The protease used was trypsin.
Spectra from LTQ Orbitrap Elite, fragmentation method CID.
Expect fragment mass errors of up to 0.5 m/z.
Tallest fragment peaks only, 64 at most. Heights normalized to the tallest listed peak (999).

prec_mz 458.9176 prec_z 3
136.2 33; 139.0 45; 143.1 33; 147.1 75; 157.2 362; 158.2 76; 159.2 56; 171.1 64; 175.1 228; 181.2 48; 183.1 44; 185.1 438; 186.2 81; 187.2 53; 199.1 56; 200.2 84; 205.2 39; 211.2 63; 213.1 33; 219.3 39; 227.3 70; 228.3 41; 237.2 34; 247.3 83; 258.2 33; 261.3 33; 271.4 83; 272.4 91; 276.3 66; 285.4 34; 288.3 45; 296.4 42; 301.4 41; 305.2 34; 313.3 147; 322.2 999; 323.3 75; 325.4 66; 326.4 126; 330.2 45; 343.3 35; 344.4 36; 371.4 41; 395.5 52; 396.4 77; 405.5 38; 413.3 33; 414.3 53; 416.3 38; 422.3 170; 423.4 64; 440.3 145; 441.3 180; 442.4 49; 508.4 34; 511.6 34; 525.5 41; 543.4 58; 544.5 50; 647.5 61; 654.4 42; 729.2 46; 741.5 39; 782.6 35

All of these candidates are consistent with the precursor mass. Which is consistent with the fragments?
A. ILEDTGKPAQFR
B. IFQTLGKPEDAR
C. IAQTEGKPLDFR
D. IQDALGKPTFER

C
Ion matches (b and y): 4 for A, 3 for B, 10 for C and 3 for D.

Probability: 0.99
Interpreted peaks:
175.1 → y1
322.2 → y2
185.1 → b2
313.3 → b3
414.3 → b4
305.2 → y2-NH3
157.2 → a2 or y1-H2O
272.4 → b5++ or y7-H2O+++